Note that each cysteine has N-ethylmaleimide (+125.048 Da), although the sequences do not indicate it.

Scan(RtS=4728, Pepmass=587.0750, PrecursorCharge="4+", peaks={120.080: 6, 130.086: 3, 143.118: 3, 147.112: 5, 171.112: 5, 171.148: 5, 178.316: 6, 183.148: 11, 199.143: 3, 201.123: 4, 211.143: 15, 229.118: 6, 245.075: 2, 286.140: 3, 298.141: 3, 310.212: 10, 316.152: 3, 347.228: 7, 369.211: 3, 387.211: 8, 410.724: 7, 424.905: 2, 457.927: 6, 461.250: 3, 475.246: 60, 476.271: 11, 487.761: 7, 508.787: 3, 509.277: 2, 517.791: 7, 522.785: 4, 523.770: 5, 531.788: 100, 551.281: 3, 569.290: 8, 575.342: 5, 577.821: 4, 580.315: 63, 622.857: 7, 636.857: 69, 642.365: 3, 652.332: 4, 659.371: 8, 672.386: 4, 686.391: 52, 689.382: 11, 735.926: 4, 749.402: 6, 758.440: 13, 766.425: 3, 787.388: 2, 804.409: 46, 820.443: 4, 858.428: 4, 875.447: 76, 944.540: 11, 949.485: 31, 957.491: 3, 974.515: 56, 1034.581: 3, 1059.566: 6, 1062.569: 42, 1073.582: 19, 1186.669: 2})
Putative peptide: GHRIEGVAEIPLVVADNVESIK
Match confidence: near certain, 99%
Theoretical neutral mass: 2344.2751 Da
Mass error: -1.8 ppm
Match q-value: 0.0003
Observed mass: 2344.271 Da
Order taken from the database: G1-V7, S20-I21
Ions assigned: {"y1": 147.112, "y3": 347.228, "y4": 476.271, "y5": 575.342, "y6": 689.382, "y7": 804.409, "y8": 875.447, "y9": 974.515, "y9²⁺": 487.761, "y10": 1073.582, "y11": 1186.669, "y12²⁺": 642.365, "b7": 749.402, "b8": 820.443, "b8²⁺": 410.724, "b9": 949.485, "b9²⁺": 475.246, "b10": 1062.569, "b10²⁺": 531.788, "b11²⁺": 580.315, "b11³⁺": 387.211, "b12²⁺": 636.857, "b12³⁺": 424.905, "b13²⁺": 686.391, "b13³⁺": 457.927, "b14²⁺": 735.926, "y1-NH3": 130.086, "y7-NH3": 787.388, "y8-NH3": 858.428, "y9-NH3": 957.491, "b10-H2O²⁺": 522.785, "internal-VA-CO": 143.118, "internal-VA": 171.112, "internal-VV-CO": 171.148, "internal-IP-CO": 183.148, "internal-VV": 199.143, "internal-SI": 201.123, "internal-IP": 211.143, "internal-EGV": 286.140, "internal-PLV": 310.212}
Likely co-fragmented peptide: IDSVVEELLR [z=2] - b2 229.118, b3 316.152, y5 659.371, y6 758.440, y8 944.540, y9 1059.566

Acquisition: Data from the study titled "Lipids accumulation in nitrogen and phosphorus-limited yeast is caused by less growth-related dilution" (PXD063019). The study's record names Yarrowia lipolytica and Rhodotorula toruloides. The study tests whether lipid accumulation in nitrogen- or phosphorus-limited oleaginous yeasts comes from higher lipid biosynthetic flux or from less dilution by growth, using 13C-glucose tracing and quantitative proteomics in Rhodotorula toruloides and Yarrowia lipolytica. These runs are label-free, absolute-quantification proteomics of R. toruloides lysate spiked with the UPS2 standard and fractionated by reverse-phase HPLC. Recorded for this sample: strain: IFO0880; material: cells; method: label-free data-dependent acquisition, Orbitrap Fusion Lumos. Proteins were digested with trypsin. Fragmented by HCD.